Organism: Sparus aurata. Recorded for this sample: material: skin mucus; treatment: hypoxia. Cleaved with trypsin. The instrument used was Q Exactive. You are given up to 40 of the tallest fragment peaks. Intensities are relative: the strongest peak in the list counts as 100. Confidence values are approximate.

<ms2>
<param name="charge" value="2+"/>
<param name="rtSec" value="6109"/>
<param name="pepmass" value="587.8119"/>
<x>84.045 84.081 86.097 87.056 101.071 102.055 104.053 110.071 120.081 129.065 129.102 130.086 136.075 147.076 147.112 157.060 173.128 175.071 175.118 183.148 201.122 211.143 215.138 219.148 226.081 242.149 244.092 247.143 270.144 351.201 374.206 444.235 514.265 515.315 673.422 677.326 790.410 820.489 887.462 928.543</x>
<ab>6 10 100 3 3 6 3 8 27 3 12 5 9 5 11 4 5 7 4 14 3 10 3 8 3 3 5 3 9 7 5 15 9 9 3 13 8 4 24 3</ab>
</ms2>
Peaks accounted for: y1 +K 147.112, y3 +GF 351.201, y4 +Y 514.265, y5 +Y 677.326, y6 +L 790.410, y7 +P 887.462, y7²⁺ 444.235, b2 +SS 175.071, y1-H2O 129.102, y1-NH3 130.086, b2-H2O 157.060, b3-H2O 270.144, a2 147.076, SL-CO internal 173.128, LP-CO internal 183.148, SL internal 201.122, LP internal 211.143, PLY internal 374.206, imm K-NH3 84.081, imm L/I 86.097, imm F 120.081, imm Y 136.075
Rank 1: SSLPLYYGFK
Conf.: confident
Modifications: none
Elemental formula: C58H83N11O15
Calculated mass: 1173.6070 Da
Backbone bonds with an ion: 7 of 9
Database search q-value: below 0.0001
Protein: Ubiquitin protein ligase E3 component n-recognin 4 (UBR4, A0A671TLH6)
Taxon: Sparus aurata
Precursor neutral mass: 1173.609 Da